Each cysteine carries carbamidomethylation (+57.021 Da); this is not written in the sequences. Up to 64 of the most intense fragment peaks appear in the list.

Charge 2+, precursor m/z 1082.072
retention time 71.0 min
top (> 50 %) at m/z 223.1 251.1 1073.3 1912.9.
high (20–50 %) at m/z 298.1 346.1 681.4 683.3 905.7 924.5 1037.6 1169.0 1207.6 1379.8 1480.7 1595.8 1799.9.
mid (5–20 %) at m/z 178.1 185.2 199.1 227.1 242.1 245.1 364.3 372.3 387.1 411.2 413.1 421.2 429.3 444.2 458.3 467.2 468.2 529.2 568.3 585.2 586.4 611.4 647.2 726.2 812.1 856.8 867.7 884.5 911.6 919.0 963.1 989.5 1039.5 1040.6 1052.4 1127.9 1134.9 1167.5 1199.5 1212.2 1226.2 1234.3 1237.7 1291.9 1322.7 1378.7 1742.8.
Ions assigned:
185.2	y1
223.1	a2
251.1	b2
298.1	y2
346.1	b3-H2O
364.3	b3
411.2	y3
421.2	b4
568.3	b5
681.4	y6
683.3	b6
924.5	y8
1037.6	y9
1073.3	precursor-H2O(2+)
1207.6	y11
1322.7	y12
1379.8	y13
1480.7	y14
1595.8	y15
1742.8	y16
1799.9	y17
1912.9	y18
Putative IDs: {"HILGFDTGDAVLNEAAQILR[Label:13C(6)15N(4)]": "99%"}
PTMs: a heavy SILAC label on R20 | Calculated mass: 2162.1359 Da | Intensity explained: 52% | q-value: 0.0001 | Source protein: RNA transcription, translation and transport factor protein (RTRAF, Q9Y224) | Position in protein: 186-205 | Organism: Homo sapiens | Measured neutral mass: 2162.129 Da | Order taken from the database: H1-I2, A10-V11, N13-E14, A15-Q17

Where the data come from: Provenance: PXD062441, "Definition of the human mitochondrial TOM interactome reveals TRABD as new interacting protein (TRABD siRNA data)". In terms of species, the sample is from Homo sapiens. Sample conditions: strain: HEK293 Flp-In T-REx; material: whole cell lysate; medium: SILAC DMEM high glucose with 10% dialyzed FBS; time: 72 h after siRNA transfection; silac mix: TRABD siRNA versus non-targeting siRNA. The sample was digested using trypsin. The instrument in this experiment was Orbitrap Ascend; ions were fragmented by HCD. The fragment scans are low resolution (about ±0.5 m/z).